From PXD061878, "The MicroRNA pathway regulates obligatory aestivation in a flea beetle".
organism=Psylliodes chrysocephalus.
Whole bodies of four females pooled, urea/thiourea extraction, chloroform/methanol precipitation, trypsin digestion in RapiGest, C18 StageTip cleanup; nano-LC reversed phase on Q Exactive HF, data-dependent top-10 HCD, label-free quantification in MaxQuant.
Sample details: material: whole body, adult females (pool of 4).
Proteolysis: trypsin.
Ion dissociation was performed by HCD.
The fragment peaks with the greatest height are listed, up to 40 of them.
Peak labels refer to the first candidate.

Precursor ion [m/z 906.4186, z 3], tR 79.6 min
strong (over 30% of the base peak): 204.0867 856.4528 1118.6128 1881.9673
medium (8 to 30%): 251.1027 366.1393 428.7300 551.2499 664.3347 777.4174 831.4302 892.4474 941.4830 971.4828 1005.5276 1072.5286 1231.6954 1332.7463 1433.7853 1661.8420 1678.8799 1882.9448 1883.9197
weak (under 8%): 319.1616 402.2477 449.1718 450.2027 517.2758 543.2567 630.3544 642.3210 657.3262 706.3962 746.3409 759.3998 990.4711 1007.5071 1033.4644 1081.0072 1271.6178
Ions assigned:
204.0867  ox HexNAc
319.1616  y3
366.1393  ox HexHexNAc
450.2027  y4
543.2567  b5-H2O
551.2499  y5
657.3262  b6-NH3
664.3347  y6
777.4174  y7
892.4474  y8
941.4830  Y1^2
1005.5276  y9
1118.6128  y10
1231.6954  y11
1332.7463  y12
1433.7853  y13
1678.8799  Y0
1881.9673  Y1
Plausible peptides: {"MNTTILLDIITMGDK with an N-glycan of about 1038 Da, composition not settled": "highly likely"}
Precursor neutral mass: 2716.234 Da